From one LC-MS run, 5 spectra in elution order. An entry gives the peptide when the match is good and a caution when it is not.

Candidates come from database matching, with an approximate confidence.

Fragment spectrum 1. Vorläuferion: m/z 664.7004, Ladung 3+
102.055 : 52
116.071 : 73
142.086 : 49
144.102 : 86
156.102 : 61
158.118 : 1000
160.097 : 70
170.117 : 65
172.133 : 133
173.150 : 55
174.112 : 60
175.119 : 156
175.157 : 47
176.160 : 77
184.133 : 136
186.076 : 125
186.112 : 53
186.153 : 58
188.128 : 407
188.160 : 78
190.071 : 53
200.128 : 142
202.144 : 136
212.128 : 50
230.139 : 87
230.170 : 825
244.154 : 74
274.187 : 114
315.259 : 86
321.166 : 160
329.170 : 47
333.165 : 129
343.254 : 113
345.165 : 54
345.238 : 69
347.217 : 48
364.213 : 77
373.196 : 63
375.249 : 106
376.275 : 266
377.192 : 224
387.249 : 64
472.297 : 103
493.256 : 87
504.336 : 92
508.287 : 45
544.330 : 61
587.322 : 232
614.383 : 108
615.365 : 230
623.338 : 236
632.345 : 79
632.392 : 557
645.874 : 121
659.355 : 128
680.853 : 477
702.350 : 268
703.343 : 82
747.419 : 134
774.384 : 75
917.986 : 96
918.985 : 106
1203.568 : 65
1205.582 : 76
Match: [TMT6plex]-LEDDAK[TMT6plex]DN[Deamidated]QQK[TMT6plex] [firm]
Intensity explained: 45%
What each peak is: 230.170 is tag ion, 632.392 is y3, 680.853 is b8 2+, 702.350 is b4, 376.275 is y1, 623.338 is b7 2+, 587.322 is b3, 615.365 is y3-NH3, 747.419 is y4, 659.355 is DDAK[TMT6plex] internal, 645.874 is y7 2+, 343.254 is b1, 614.383 is y3-H2O, 472.297 is b2, 504.336 is y2, 315.259 is a1, 244.154 is y2-NH3 2+, 544.330 is DAK[TMT6plex] internal, 102.055 is immonium E

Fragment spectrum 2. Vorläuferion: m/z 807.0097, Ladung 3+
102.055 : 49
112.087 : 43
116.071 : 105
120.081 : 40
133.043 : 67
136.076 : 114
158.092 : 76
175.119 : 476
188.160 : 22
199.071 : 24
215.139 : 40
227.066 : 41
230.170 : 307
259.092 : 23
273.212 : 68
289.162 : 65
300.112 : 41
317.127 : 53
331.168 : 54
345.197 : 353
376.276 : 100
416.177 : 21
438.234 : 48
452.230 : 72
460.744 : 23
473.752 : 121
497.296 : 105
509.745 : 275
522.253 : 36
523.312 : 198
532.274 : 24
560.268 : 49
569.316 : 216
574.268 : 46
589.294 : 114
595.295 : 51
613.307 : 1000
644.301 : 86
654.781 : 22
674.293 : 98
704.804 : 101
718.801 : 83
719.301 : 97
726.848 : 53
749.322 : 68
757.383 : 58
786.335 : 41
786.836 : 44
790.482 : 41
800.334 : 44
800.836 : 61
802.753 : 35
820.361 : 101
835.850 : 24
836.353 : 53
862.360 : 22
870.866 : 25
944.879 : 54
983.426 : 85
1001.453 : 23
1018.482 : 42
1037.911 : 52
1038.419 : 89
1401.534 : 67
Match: [TMT6plex]-DC[Carbamidomethyl]RLEDEC[Carbamidomethyl]EYAC[Carbamidomethyl]GVE[Methyl]DR [fair]; else [TMT6plex]-DC[Carbamidomethyl]RLEDEC[Carbamidomethyl]EYAC[Carbamidomethyl]GVED[Methyl]R [speculative]
The peaks do not settle the modification site.
What each peak is (first sequence): 175.119 is y1, 345.197 is b1, 230.170 is tag ion, 509.745 is b6 2+, 589.294 is y5, 136.076 is immonium Y, 820.361 is y7, 719.301 is b9 2+ 13C, 1038.419 is y16 2+ 13C, 644.301 is b3-NH3, 983.426 is y8, 718.801 is b9 2+, 158.092 is y1-NH3, 452.230 is b5 2+, 749.322 is y6, 133.043 is immonium C(cam), 1401.534 is y11, 800.836 is b10 2+ 13C, 757.383 is b4-NH3, 331.168 is b3 2+, 317.127 is C[Carbamidomethyl]GV internal, 1037.911 is y16 2+, 102.055 is immonium E, 574.268 is b7 2+, 800.334 is b10 2+, 112.087 is immonium R-NH3, 1018.482 is b6, 532.274 is y4, 835.850 is b11 2+, 1001.453 is b6-NH3, 416.177 is y3-NH3

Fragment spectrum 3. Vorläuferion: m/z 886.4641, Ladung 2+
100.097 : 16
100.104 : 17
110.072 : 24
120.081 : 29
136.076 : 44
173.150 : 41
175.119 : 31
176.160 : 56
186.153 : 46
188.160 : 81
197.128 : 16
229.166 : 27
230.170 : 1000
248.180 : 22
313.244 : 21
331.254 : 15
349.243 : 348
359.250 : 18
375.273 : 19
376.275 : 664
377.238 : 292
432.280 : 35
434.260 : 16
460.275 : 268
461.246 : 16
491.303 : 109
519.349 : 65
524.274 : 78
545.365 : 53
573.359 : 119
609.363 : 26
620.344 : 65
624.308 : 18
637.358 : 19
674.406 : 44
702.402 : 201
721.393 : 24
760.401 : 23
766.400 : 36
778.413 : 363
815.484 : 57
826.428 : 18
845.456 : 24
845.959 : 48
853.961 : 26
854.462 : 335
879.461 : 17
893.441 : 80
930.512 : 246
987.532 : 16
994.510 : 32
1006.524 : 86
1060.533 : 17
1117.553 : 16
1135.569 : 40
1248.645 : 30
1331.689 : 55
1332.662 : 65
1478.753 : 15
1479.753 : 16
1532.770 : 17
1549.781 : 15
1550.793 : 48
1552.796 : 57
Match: [TMT6plex]-FM[Oxidation]IELDGTEN[Deamidated]K[TMT6plex] [firm]
Intensity explained: 81%
What each peak is: 230.170 is tag ion, 376.275 is y1, 778.413 is y5, 349.243 is a1, 854.462 is p-CH4SO 2+, 377.238 is b1, 460.275 is b2-CH4SO, 930.512 is b6-CH4SO, 702.402 is b4-CH4SO, 573.359 is b3-CH4SO, 491.303 is y2, 1006.524 is y7, 893.441 is y6, 524.274 is b2, 620.344 is y3, 815.484 is b5-CH4SO, 1331.689 is y10-CH4SO, 1135.569 is y8, 766.400 is b4, 994.510 is b6, 1248.645 is y9, 120.081 is immonium F, 609.363 is a3, 721.393 is y4, 760.401 is y5-H2O, 637.358 is b3, 359.250 is y1-NH3, 987.532 is b7-CH4SO, 1117.553 is y8-H2O

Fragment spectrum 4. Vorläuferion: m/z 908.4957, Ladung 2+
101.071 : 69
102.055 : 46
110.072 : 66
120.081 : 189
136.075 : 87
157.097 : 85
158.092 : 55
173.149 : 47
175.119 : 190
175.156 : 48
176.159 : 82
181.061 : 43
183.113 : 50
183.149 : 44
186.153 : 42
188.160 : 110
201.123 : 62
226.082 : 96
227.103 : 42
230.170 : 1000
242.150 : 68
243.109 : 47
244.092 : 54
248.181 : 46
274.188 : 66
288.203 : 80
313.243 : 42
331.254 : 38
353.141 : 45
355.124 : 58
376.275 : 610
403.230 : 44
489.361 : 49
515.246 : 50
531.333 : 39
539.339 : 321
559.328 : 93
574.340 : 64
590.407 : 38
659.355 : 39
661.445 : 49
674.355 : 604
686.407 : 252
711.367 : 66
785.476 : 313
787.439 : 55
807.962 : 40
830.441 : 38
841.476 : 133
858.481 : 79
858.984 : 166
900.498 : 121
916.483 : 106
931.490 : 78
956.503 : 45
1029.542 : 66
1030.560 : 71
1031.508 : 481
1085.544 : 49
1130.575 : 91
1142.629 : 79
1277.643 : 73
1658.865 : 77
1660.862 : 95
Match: [TMT6plex]-TK[Succinyl]DIEDVFYK[TMT6plex] [good]
Intensity explained: 61%
What each peak is: 230.170 is tag ion, 376.275 is y1, 674.355 is b3, 1031.508 is b6, 539.339 is y2, 785.476 is y4, 686.407 is y3, 120.081 is immonium F, 900.498 is y5, 916.483 is b5, 559.328 is b2, 1130.575 is b7, 136.075 is immonium Y, 1142.629 is y7, 1277.643 is b8, 1029.542 is y6, 787.439 is b4, 102.055 is immonium E, 531.333 is a2

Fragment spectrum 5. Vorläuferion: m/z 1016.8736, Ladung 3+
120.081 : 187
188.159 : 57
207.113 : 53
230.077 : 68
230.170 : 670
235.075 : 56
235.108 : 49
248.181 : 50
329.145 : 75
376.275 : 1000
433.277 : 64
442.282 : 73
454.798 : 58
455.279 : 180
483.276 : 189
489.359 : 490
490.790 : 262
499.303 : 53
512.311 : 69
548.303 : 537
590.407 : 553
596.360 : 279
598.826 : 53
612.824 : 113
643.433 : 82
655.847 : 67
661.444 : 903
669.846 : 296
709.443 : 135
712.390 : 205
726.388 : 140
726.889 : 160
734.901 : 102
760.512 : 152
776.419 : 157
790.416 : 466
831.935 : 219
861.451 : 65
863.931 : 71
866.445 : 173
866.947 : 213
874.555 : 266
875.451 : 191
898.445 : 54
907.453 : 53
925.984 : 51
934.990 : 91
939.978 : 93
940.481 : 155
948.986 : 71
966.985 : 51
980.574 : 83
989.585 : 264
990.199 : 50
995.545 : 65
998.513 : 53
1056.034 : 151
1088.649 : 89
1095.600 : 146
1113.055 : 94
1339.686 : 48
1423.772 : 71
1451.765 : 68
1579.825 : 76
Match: [TMT6plex]-D[Dehydrated]GVLLRDDENLQM[Oxidation]SFVDNVATLK[TMT6plex] [good]
Intensity explained: 76%
What each peak is: 376.275 is y1, 661.444 is y4, 230.170 is tag ion, 590.407 is y3, 548.303 is b8 2+, 489.359 is y2, 790.416 is b12 2+, 669.846 is b10 2+, 596.360 is b4, 874.555 is y6, 989.585 is y7, 490.790 is b7 2+, 483.276 is b3, 120.081 is immonium F, 455.279 is a3, 726.889 is y11-NH3 2+, 760.512 is y5, 1095.600 is b8, 726.388 is b11 2+, 709.443 is b5, 612.824 is b9 2+, 1088.649 is y8, 980.574 is b7, 643.433 is y4-H2O, 1579.825 is b12, 329.145 is VDN internal, 863.931 is b13 2+, 1423.772 is a11, 1451.765 is b11, 230.077 is DN internal, 995.545 is p-CH4SO 3+, 433.277 is b6 2+, 235.075 is M[Oxidation]S internal, 898.445 is b14-H2O 2+, 907.453 is b14 2+, 207.113 is SF-CO internal, 235.108 is SF internal

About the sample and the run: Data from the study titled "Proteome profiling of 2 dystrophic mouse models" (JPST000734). Taxonomy: Mus musculus. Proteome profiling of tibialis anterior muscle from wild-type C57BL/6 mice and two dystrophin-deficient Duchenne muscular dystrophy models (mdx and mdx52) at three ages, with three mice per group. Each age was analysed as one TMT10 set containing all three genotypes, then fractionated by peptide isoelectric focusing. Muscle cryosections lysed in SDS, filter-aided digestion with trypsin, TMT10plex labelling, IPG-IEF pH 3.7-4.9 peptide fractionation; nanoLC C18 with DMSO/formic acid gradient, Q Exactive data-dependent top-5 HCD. Recorded for this sample: strain: C57BL/6 background; material: tibialis anterior muscle; health: mixed: healthy and Duchenne muscular dystrophy models; time: 16 weeks of age; multiplexed genotypes: wild type, mdx, mdx52 (3 mice each); fraction: IEF fraction 14. Peptides were generated by digestion with trypsin. Fragmentation by HCD; spectra measured on Q Exactive.